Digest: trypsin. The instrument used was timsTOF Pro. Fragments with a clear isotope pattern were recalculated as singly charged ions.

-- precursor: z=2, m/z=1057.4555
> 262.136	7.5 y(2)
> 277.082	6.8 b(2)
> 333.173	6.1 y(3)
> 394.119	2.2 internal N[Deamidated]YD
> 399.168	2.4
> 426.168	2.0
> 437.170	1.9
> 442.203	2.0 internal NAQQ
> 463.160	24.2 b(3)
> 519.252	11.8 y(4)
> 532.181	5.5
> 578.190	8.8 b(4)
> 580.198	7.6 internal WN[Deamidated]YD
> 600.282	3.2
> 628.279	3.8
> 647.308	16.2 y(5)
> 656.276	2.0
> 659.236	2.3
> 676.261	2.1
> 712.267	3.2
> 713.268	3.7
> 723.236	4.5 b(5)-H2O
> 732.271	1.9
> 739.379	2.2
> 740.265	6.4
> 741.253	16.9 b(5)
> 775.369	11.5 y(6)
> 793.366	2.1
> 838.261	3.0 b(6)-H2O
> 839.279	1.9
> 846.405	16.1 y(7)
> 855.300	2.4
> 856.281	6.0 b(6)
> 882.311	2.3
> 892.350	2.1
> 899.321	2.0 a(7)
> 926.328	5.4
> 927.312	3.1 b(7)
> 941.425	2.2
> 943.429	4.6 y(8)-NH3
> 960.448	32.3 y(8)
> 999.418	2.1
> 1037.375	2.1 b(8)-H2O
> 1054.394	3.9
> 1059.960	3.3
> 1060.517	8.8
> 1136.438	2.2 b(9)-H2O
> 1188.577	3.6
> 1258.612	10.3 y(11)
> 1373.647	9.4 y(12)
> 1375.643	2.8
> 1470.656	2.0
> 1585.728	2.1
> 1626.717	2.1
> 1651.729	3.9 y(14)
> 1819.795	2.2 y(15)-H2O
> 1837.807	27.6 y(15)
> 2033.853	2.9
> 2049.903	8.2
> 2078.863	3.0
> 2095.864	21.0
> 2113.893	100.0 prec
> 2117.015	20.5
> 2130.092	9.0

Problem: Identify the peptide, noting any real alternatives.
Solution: M[Oxidation]EWN[Deamidated]YDAQVNAQQWADK
How sure: 98%

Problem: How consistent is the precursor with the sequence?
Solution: By calculation the m/z is 1057.4496, which means an error of +5.5 ppm.

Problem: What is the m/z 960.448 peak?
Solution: m/z 960.448: y(8), the last 8 residues (NAQQWADK), charge 1+.

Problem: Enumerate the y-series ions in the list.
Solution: y2, y3, y4, y5, y6, y7, y8, y11, y12, y14 and y15.